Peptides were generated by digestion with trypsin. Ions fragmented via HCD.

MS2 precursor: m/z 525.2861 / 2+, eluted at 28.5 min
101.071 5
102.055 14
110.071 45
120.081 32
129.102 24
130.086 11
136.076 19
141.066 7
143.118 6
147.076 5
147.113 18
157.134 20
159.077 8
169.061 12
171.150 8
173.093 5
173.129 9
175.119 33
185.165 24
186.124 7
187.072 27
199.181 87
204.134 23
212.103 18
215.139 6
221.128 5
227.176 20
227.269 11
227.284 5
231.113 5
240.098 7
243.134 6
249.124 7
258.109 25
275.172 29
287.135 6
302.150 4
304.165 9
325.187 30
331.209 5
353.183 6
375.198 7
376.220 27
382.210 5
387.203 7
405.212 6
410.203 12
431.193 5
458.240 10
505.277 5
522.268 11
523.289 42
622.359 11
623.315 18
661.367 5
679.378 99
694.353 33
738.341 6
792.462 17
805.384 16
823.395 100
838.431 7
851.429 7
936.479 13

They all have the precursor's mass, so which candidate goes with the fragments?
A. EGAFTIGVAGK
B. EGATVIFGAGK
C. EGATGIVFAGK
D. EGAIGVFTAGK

Best fit: D
b and y ions with a match: 6 for A, 6 for B, 6 for C and 10 for D.

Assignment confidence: very high
Annotation: 147.11 y1 | 204.13 y2 | 275.17 y3 | 376.22 y4 | 523.29 y5 | 622.36 y6 | 679.38 y7 | 792.46 y8 | 187.07 b2 | 258.11 b3 | 129.10 y1-H2O | 130.09 y1-NH3 | 186.12 y2-H2O | 505.28 y5-H2O | 661.37 y7-H2O | 169.06 b2-H2O | 240.10 b3-H2O | 353.18 b4-H2O | 410.20 b5-H2O | 102.06 a1 | 159.08 a2 | 405.21 internal GVFT | 120.08 immonium F
Probably mixed in: LIEATFAER, 2+, precursor 525.29. Ions: 175.12 y1 | 227.18 b2 | 304.17 y2 | 375.20 y3 | 522.27 y4 | 623.32 y5 | 694.35 y6 | 823.40 y7 | 936.48 y8